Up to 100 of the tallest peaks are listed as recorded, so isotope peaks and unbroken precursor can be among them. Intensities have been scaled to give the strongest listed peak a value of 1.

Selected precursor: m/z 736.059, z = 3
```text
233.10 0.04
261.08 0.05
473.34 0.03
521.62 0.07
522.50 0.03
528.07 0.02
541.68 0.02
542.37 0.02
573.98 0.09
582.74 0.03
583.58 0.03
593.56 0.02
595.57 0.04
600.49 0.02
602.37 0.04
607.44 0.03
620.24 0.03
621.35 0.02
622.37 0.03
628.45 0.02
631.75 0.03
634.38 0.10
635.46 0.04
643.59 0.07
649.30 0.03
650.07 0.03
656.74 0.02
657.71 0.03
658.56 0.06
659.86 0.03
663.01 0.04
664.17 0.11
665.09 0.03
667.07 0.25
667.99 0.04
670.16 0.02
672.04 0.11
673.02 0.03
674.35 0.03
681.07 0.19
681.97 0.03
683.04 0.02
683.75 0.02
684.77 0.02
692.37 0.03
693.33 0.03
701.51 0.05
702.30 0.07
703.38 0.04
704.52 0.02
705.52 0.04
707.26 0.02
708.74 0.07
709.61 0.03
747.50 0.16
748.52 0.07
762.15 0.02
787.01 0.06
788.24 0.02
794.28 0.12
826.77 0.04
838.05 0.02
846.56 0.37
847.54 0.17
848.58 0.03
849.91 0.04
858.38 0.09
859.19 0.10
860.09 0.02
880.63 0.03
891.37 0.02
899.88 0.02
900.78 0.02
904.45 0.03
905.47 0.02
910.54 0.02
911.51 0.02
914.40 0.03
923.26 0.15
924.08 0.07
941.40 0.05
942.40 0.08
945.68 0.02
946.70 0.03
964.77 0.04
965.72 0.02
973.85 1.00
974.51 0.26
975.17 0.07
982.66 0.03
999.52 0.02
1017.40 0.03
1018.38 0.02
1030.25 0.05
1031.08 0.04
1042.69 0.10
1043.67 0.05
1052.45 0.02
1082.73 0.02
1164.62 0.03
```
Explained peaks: 634.38 is y5, 747.50 is y6, 846.56 is y7, 945.68 is y8, 1042.69 is y9, 664.17 is y11²⁺, 794.28 is y13²⁺, 858.38 is y14²⁺, 923.26 is y15²⁺, 973.85 is y16²⁺, 620.24 is b5, 1164.62 is b9, 681.07 is b11²⁺, 602.37 is b5-H2O, 999.52 is b8-H2O, 573.98 is b9-H2O²⁺, 672.04 is b11-H2O²⁺, 635.46 is y5 13C, 748.52 is y6 13C, 847.54 is y7 13C, 1043.67 is y9 13C
Best candidate: FLTEEIFHM(+15.99)PVVIINYPK
Confidence: confident, 99%
Mods: oxidation on M9 | Elemental formula: C106H160N22O27S | Monoisotopic mass: 2205.1544 Da | Explained intensity: 50% | Organism: Mesomycoplasma hyopneumoniae | Neutral mass: 2205.155 Da

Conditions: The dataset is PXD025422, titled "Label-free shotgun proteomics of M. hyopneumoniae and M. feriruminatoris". Species listed for the study: Mesomycoplasma hyopneumoniae 232 and Mycoplasma feriruminatoris. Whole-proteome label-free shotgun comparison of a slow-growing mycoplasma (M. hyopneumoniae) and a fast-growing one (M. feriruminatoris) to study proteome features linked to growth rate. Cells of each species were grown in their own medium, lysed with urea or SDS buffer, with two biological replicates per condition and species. Washed cell pellets lysed in urea or SDS (FASP) buffer, reduced, alkylated, digested with Lys-C then trypsin, C18 desalted; nanoLC C18 120 min gradient on LTQ-Orbitrap Velos Pro, positive DDA top-20 CID. Sample details: strain: 232; material: cells; medium: Hayflick medium without glucose with 0.5% sodium pyruvate; time: 48 h growth. Enzymatic digestion was performed using trypsin. Fragmentation: CID; instrument: LTQ Orbitrap Velos. Fragment tolerance: 0.5 m/z.